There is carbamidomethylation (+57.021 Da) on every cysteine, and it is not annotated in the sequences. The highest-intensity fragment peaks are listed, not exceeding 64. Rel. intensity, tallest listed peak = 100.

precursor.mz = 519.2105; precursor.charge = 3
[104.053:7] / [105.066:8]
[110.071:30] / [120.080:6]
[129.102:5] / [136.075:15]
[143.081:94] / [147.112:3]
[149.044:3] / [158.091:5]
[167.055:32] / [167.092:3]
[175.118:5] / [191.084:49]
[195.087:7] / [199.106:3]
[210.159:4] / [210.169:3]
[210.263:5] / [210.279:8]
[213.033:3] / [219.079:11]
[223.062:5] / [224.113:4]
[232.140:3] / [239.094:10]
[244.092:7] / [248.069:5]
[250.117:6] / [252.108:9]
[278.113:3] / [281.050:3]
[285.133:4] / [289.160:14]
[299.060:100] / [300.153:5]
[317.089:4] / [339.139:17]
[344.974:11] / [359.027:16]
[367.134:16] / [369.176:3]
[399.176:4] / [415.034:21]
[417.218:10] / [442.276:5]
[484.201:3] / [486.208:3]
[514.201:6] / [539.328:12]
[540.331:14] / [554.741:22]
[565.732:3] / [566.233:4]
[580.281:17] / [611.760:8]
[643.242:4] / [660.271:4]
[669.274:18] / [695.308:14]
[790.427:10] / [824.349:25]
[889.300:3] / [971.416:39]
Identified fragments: y1 +R at 175.118; y2 +G at 232.140; y3 +G at 289.160; y4 +Q at 417.218; y5 +Y at 580.281; y6 +D at 695.308; y7 +E at 824.349; y8 +F at 971.416; y8^2+ at 486.208; y9^2+ +H at 554.741; y11^2+ +GG at 611.760; y12^2+ +D at 669.274; b2 +SM at 219.079; y1-NH3 at 158.091; y12-H2O^2+ at 660.271; a2 at 191.084; internal-GGH at 252.108; internal-DGGH at 367.134; internal-GGHF at 399.176; imm. M at 104.053; imm. H at 110.071; imm. F at 120.080; imm. Y at 136.075
Potential peptides: {"SMDGGHFEDYQGGR": "almost certain, 99%"}
Molecular formula: C64H90N20O24S; Theoretical neutral mass: 1554.6158 Da; Intensity explained: 41%; Bonds covered: 11 of 13; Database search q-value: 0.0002; Measured neutral mass: 1554.610 Da; Residues the ladder does not order: S1-M2

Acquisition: In terms of species, the sample is from Actinia fragacea. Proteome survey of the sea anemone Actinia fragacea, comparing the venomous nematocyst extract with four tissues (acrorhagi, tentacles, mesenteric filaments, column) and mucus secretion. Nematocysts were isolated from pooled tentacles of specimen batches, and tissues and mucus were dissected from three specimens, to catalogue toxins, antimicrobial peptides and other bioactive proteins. Enzyme used for proteolysis: trypsin. Analysis was carried out on Q Exactive HF.